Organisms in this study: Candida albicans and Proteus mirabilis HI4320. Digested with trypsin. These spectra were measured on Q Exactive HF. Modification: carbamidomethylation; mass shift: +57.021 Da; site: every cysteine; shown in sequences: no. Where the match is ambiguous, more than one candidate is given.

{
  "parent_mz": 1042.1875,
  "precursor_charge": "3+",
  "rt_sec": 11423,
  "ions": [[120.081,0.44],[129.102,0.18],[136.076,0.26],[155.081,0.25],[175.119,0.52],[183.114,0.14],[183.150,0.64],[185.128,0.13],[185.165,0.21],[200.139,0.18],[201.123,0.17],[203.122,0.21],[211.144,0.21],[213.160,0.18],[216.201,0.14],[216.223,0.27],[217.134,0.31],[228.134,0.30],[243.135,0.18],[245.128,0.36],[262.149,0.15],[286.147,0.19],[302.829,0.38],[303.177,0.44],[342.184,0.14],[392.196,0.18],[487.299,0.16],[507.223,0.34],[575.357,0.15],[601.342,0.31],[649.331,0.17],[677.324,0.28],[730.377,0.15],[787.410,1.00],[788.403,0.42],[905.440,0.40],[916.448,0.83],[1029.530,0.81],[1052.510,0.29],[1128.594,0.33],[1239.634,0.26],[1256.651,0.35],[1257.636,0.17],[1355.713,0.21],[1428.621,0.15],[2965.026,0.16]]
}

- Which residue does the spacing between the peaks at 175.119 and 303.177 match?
  The distance between the peaks is 128.058, which fits the residue mass of glutamine (Q), 128.059.

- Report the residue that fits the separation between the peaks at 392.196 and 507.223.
  The spacing of 115.027 matches aspartate (D), whose residue mass is 115.027.

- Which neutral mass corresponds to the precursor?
  The calculation (m/z − 1.00728) × 3 returns 3123.541 Da.

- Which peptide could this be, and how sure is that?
  PFFDGLVEFMTSGPIMVQVLEGENAIQR - high

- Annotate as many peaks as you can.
  120.08 -> Imm-F, 155.08 -> int(GP), 175.12 -> y1, 183.15 -> int(PI-28), 185.13 -> int(AI), 185.17 -> int(LV-28), 200.14 -> int(VQ-28), 211.14 -> int(PI), 213.16 -> int(LV), 217.13 -> a2, 228.13 -> int(VQ), 243.14 -> int(LE), 245.13 -> b2, 286.15 -> y2-17, 303.18 -> y2, 342.18 -> int(PIM), 392.20 -> b3, 487.30 -> y4, 507.22 -> b4, 601.34 -> y5, 649.33 -> a6, 677.32 -> b6, 730.38 -> y6, 787.41 -> y7, 905.44 -> b8, 916.45 -> y8, 1029.53 -> y9, 1052.51 -> b9, 1128.59 -> y10, 1239.63 -> y11-17, 1256.65 -> y11, 1355.71 -> y12